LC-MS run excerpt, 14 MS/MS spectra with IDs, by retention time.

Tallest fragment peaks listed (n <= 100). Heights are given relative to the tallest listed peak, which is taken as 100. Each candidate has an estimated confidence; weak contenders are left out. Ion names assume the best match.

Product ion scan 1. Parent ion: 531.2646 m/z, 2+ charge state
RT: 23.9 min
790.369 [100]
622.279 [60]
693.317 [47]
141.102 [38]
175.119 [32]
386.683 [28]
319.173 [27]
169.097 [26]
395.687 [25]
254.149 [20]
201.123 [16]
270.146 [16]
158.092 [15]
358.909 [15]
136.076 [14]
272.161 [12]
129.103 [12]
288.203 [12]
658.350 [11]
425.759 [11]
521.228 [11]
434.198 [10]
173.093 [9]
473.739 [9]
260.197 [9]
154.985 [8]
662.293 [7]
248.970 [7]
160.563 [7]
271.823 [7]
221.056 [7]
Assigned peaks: 175.119 = y1 +R; 319.173 = y3 +SG; 434.198 = y4 +D; 521.228 = y5 +S; 622.279 = y6 +T; 693.317 = y7 +A; 790.369 = y8 +P; 395.687 = y8++; 272.161 = b3 +ASL; 158.092 = y1-NH3; 386.683 = y8-H2O++; 254.149 = b3-H2O; 141.102 = internal PA-CO; 169.097 = internal PA; 173.093 = internal AT; 201.123 = internal SL; 270.146 = internal PAT
Peptide call: ASLPATSDSGR [0.99]
Matched intensity: 79%

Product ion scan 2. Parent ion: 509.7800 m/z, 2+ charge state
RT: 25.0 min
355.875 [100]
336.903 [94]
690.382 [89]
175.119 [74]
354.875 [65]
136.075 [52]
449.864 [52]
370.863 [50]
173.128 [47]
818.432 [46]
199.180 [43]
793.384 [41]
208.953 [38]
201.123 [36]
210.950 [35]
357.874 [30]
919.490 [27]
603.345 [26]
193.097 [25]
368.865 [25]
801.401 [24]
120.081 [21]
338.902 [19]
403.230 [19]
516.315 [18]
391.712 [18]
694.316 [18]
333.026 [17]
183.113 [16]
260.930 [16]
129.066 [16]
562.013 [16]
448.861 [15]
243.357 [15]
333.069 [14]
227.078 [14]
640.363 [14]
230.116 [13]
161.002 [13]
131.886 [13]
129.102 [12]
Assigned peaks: 175.119 = y1 +R; 403.230 = y3 +VE; 516.315 = y4 +I; 603.345 = y5 +S; 690.382 = y6 +S; 818.432 = y7 +Q; 919.490 = y8 +T; 201.123 = b2 +VT; 801.401 = y7-NH3; 183.113 = b2-H2O; 173.128 = a2
Peptide call: VTQSSIVER [0.99]
Matched intensity: 32%

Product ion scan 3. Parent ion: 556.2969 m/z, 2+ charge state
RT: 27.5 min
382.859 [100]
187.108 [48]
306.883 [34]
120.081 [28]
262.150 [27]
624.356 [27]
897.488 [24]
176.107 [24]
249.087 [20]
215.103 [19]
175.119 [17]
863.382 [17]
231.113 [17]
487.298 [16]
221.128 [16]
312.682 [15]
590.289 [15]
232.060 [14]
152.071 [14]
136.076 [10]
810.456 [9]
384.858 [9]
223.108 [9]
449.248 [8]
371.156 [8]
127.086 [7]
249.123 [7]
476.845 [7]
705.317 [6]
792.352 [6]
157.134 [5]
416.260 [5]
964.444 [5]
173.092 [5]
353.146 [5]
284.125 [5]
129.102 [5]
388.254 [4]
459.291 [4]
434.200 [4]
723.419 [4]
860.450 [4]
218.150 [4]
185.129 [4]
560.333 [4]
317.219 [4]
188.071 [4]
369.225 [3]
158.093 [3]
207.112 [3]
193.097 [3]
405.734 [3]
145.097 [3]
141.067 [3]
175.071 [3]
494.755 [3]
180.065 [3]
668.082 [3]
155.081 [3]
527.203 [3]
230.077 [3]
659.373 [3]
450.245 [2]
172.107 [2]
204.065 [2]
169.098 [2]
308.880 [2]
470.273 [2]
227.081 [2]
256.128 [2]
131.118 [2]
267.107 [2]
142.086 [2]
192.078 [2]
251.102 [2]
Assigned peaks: 175.119 = y1 +R; 416.260 = y3 +LQ; 487.298 = y4 +A; 624.356 = y5 +H; 312.682 = y5++; 723.419 = y6 +V; 810.456 = y7 +S; 405.734 = y7++; 897.488 = y8 +S; 449.248 = y8++; 215.103 = b2 +DV; 158.093 = y1-NH3; 470.273 = y4-NH3; 284.125 = b3-H2O; 371.156 = b4-H2O; 187.108 = a2; 450.245 = internal HALQ
Peptide call: DVSSVHALQR [0.99]
Matched intensity: 30%

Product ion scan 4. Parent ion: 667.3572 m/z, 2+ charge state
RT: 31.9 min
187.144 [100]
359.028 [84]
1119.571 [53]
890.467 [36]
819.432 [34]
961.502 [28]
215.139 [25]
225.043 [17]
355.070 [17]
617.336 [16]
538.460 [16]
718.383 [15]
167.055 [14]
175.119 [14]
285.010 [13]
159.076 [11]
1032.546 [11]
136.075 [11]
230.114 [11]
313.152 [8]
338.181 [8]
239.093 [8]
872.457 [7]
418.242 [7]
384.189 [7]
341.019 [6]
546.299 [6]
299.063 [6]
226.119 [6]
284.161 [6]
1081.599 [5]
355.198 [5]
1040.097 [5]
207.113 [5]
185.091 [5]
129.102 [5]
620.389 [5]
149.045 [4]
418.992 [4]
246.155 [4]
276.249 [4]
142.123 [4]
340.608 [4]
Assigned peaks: 175.119 = y1 +R; 246.155 = y2 +A; 418.242 = y4 +AT; 546.299 = y5 +Q; 617.336 = y6 +A; 718.383 = y7 +T; 819.432 = y8 +T; 890.467 = y9 +A; 961.502 = y10 +A; 1032.546 = y11 +A; 1119.571 = y12 +S; 215.139 = b2 +TI; 872.457 = y9-H2O; 284.161 = b3-H2O; 355.198 = b4-H2O; 187.144 = a2; 159.076 = internal SA; 230.114 = internal SAA
Peptide call: TISAAATTAQATAR [0.99]
Matched intensity: 59%

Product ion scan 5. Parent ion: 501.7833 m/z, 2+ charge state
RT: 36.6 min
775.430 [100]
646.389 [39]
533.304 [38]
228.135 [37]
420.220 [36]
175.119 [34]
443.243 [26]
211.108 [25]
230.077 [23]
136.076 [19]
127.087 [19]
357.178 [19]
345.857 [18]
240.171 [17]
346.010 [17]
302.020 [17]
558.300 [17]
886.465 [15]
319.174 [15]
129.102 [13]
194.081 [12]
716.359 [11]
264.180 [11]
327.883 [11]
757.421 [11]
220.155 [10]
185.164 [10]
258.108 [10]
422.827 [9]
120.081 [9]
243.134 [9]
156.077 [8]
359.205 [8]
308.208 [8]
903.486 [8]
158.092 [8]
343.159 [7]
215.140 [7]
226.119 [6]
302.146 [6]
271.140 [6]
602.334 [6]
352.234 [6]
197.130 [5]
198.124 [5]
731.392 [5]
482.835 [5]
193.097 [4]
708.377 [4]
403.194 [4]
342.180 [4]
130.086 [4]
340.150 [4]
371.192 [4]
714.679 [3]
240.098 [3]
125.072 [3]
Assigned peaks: 175.119 = y1 +R; 319.174 = y3 +SG; 420.220 = y4 +T; 533.304 = y5 +L; 646.389 = y6 +L; 775.430 = y7 +E; 903.486 = y8 +Q; 228.135 = b2 +VQ; 357.178 = b3 +E; 158.092 = y1-NH3; 302.146 = y3-NH3; 403.194 = y4-NH3; 757.421 = y7-H2O; 886.465 = y8-NH3; 443.243 = y8-H2O++; 211.108 = b2-NH3; 340.150 = b3-NH3; 197.130 = internal LT-H2O; 215.140 = internal LT; 240.098 = internal QE-H2O; 243.134 = internal EL; 258.108 = internal QE; 371.192 = internal QEL
Peptide call: VQELLTSGR [0.99]
Matched intensity: 58%

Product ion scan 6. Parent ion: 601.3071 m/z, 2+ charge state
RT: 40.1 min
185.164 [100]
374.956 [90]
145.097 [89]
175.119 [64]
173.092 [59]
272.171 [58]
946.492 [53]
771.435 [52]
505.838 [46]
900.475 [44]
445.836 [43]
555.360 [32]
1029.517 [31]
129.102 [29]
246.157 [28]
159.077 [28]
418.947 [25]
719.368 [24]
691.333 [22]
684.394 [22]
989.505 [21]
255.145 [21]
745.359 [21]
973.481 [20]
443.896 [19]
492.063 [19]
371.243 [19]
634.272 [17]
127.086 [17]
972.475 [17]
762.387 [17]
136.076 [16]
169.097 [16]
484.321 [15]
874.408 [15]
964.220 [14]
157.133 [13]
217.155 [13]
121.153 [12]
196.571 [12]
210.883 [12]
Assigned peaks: 175.119 = y1 +R; 272.171 = y2 +P; 371.243 = y3 +V; 484.321 = y4 +L; 555.360 = y5 +A; 684.394 = y6 +E; 771.435 = y7 +S; 900.475 = y8 +E; 1029.517 = y9 +E; 173.092 = b2 +TA; 255.145 = y2-NH3; 145.097 = a2
Peptide call: TAEESEALVPR [0.99]
Matched intensity: 39%

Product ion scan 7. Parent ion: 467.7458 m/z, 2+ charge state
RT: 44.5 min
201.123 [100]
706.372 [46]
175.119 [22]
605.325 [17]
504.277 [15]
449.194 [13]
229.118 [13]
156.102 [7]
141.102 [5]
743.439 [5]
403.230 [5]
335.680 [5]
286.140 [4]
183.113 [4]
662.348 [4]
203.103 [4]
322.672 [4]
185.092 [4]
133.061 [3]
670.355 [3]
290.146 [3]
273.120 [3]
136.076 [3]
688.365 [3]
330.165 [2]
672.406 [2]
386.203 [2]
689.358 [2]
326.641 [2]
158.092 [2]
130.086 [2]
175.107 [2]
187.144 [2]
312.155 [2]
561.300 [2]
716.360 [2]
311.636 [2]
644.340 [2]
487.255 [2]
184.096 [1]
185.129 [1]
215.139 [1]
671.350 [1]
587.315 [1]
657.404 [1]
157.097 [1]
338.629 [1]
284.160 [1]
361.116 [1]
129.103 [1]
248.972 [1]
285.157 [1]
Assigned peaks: 175.119 = y1 +R; 290.146 = y2 +D; 403.230 = y3 +L; 504.277 = y4 +T; 605.325 = y5 +T; 706.372 = y6 +T; 229.118 = b2 +DI; 330.165 = b3 +T; 158.092 = y1-NH3; 273.120 = y2-NH3; 386.203 = y3-NH3; 487.255 = y4-NH3; 587.315 = y5-H2O; 688.365 = y6-H2O; 312.155 = b3-H2O; 201.123 = a2; 175.107 = internal TT-CO; 185.092 = internal TT-H2O; 187.144 = internal IT-CO; 203.103 = internal TT; 215.139 = internal IT
Peptide call: DITTTLDR [0.99]
Matched intensity: 74%

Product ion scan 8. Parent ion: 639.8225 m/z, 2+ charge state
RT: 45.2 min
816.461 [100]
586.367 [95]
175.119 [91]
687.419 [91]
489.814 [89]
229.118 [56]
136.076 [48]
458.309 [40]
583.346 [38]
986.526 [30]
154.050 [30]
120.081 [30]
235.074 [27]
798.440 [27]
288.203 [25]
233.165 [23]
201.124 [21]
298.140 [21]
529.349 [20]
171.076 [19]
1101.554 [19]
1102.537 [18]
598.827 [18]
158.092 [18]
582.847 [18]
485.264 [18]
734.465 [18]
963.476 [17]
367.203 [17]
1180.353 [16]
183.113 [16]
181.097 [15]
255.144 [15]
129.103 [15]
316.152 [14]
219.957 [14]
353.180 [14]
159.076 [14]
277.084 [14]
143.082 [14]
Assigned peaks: 175.119 = y1 +R; 288.203 = y2 +I; 458.309 = y4 +GI; 529.349 = y5 +A; 586.367 = y6 +G; 687.419 = y7 +T; 816.461 = y8 +E; 963.476 = y9 +M(ox); 229.118 = b2 +LD; 316.152 = b3 +S; 158.092 = y1-NH3; 798.440 = y8-H2O; 986.526 = y10-CH4SO; 1101.554 = y11-CH4SO; 298.140 = b3-H2O; 201.124 = a2; 159.076 = internal TG; 235.074 = internal SM(ox); 277.084 = internal M(ox)E
Peptide call: LDSM(ox)ETGAGIIR [0.99]
Matched intensity: 60%

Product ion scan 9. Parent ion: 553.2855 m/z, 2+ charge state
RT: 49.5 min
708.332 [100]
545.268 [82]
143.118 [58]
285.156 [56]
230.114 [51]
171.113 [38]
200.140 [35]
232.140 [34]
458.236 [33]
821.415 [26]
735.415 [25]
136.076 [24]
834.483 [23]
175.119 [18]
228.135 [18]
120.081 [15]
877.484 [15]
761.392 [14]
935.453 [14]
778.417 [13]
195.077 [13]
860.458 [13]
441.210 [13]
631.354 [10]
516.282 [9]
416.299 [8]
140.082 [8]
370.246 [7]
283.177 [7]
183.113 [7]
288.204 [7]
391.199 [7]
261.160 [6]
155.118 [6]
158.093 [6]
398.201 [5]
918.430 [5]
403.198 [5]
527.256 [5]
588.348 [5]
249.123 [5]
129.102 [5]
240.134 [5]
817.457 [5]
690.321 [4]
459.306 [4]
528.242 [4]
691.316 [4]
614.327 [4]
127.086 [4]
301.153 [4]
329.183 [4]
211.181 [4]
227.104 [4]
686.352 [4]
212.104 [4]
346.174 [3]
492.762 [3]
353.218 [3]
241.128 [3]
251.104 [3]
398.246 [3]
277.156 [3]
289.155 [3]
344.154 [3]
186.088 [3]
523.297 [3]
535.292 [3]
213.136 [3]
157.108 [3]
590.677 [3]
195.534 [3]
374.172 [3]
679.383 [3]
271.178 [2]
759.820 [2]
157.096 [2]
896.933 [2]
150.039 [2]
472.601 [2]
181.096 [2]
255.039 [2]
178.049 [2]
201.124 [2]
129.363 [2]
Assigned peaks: 175.119 = y1 +R; 232.140 = y2 +G; 458.236 = y4 +PE; 545.268 = y5 +S; 708.332 = y6 +Y; 821.415 = y7 +L; 935.453 = y8 +N; 171.113 = b2 +GL; 285.156 = b3 +N; 157.108 = y1-H2O; 158.093 = y1-NH3; 344.154 = y3-NH3; 441.210 = y4-NH3; 527.256 = y5-H2O; 528.242 = y5-NH3; 690.321 = y6-H2O; 918.430 = y8-NH3; 143.118 = a2; 200.140 = internal LN-CO; 227.104 = internal PE; 228.135 = internal LN; 251.104 = internal YS; 277.156 = internal LY; 391.199 = internal NLY; 136.076 = imm(Y)
Peptide call: GLNLYSPEGR [0.99]
Matched intensity: 60%

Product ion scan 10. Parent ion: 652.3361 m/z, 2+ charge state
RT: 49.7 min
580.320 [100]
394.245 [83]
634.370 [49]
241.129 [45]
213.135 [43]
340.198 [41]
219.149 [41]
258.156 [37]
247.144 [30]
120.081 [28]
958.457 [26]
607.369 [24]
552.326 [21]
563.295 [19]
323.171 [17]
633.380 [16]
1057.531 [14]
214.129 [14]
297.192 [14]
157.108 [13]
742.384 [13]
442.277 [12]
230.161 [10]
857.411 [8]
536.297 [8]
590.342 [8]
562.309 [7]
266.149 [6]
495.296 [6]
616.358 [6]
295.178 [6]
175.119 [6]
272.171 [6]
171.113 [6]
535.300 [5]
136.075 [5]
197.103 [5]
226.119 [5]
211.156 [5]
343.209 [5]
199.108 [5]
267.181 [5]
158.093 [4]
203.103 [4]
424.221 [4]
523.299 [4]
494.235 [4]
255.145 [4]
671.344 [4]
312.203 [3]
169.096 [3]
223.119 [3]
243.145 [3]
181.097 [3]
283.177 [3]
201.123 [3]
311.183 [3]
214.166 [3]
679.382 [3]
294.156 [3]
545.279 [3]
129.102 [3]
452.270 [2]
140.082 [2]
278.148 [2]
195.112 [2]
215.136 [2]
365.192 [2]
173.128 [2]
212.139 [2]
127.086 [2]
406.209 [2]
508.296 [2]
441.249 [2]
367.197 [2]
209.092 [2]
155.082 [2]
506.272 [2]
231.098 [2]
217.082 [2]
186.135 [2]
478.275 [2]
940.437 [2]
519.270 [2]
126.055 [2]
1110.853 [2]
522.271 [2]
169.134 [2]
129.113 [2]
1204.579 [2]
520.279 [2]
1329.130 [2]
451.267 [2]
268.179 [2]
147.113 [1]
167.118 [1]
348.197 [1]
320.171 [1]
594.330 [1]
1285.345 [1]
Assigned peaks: 175.119 = y1 +R; 272.171 = y2 +P; 343.209 = y3 +A; 442.277 = y4 +V; 671.344 = y6 +ND; 742.384 = y7 +A; 857.411 = y8 +D; 958.457 = y9 +T; 1057.531 = y10 +V; 247.144 = b2 +VF; 157.108 = y1-H2O; 158.093 = y1-NH3; 255.145 = y2-NH3; 219.149 = a2; 120.081 = imm(F); 129.113 = imm(R)
Peptide call: VFVTDANDVAPR [0.99]
Matched intensity: 23%

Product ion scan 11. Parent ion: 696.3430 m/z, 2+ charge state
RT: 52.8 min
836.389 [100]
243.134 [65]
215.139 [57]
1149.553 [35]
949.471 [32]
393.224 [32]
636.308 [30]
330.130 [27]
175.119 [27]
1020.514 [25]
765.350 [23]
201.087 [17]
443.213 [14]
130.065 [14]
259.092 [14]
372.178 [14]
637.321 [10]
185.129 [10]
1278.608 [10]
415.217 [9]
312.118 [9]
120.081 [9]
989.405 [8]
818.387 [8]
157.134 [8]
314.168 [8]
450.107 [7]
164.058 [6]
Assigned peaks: 175.119 = y1 +R; 393.224 = y3 +FA; 636.308 = y5 +QD; 765.350 = y6 +E; 836.389 = y7 +A; 949.471 = y8 +I; 1020.514 = y9 +A; 1149.553 = y10 +E; 1278.608 = y11 +E; 243.134 = b2 +IE; 372.178 = b3 +E; 443.213 = b4 +A; 818.387 = y7-H2O; 215.139 = a2; 415.217 = a4; 157.134 = internal AI-CO; 185.129 = internal AI; 201.087 = internal EA; 259.092 = internal EE; 312.118 = internal EEA-H2O; 314.168 = internal EAI; 330.130 = internal EEA; 120.081 = imm(F)
Peptide call: IEEAIAEQDFAR [0.99]
Matched intensity: 93%

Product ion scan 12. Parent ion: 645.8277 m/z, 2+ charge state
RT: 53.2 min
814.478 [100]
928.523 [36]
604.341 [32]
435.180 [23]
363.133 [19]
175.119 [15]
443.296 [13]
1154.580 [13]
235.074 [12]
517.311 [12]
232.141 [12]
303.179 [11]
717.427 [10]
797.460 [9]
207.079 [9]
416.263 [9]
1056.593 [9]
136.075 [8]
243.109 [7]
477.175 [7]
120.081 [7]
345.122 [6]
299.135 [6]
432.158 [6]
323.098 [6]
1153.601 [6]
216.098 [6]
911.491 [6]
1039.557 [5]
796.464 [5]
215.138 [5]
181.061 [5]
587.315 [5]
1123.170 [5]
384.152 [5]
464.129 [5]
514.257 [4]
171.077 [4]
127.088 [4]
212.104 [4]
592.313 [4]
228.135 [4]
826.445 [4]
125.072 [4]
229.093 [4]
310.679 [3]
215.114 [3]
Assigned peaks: 175.119 = y1 +R; 232.141 = y2 +G; 303.179 = y3 +A; 416.263 = y4 +L; 517.311 = y5 +T; 604.341 = y6 +S; 717.427 = y7 +L; 814.478 = y8 +P; 928.523 = y9 +N; 1056.593 = y10 +Q; 235.074 = b2 +M(ox)S; 363.133 = b3 +Q; 477.175 = b4 +N; 215.114 = y2-NH3; 587.315 = y6-NH3; 796.464 = y8-H2O; 797.460 = y8-NH3; 911.491 = y9-NH3; 1039.557 = y10-NH3; 171.077 = b2-CH4SO; 299.135 = b3-CH4SO; 345.122 = b3-H2O; 207.079 = a2; 212.104 = internal NP; 215.138 = internal TL; 216.098 = internal SQ; 243.109 = internal QN
Peptide call: M(ox)SQNPLSTLAGR [0.99]
Matched intensity: 74%

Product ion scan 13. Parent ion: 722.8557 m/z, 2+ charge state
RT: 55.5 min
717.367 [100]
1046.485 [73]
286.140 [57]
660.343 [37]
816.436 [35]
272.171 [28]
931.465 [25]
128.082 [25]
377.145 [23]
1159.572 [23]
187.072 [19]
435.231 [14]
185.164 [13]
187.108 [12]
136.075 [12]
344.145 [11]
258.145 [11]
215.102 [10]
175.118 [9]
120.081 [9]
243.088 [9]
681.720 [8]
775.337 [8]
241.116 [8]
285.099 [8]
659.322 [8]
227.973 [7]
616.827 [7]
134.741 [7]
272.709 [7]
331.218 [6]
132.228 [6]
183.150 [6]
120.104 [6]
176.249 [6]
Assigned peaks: 175.118 = y1 +R; 272.171 = y2 +P; 435.231 = y3 +Y; 660.343 = y5 +PQ; 717.367 = y6 +G; 816.436 = y7 +V; 931.465 = y8 +D; 1046.485 = y9 +D; 1159.572 = y10 +I; 187.072 = b2 +AD; 286.140 = b3 +V; 258.145 = a3; 187.108 = internal DV-CO; 215.102 = internal DV; 344.145 = internal IDD; 136.075 = imm(Y)
Peptide call: ADVIDDVGPQYPR [0.99]
Matched intensity: 73%

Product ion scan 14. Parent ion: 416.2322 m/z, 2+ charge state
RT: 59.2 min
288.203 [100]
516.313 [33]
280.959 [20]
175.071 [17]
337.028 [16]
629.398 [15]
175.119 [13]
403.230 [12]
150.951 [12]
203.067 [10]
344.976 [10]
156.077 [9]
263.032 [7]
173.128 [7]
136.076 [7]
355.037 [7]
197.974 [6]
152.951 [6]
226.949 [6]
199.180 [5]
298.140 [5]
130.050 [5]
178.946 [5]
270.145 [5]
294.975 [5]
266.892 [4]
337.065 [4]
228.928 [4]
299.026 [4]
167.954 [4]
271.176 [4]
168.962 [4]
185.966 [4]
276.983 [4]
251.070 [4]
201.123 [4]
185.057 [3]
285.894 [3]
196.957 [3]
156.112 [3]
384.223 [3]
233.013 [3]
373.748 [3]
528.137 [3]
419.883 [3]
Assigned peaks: 175.119 = y1 +R; 288.203 = y2 +I; 403.230 = y3 +D; 516.313 = y4 +L; 629.398 = y5 +I; 203.067 = b2 +DS; 271.176 = y2-NH3; 185.057 = b2-H2O; 298.140 = b3-H2O; 175.071 = a2; 173.128 = internal SI-CO; 201.123 = internal SI
Peptide call: DSILDIR [0.99]
Matched intensity: 54%

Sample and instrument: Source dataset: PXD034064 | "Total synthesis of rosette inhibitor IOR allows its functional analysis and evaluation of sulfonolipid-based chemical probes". The digest was prepared with trypsin.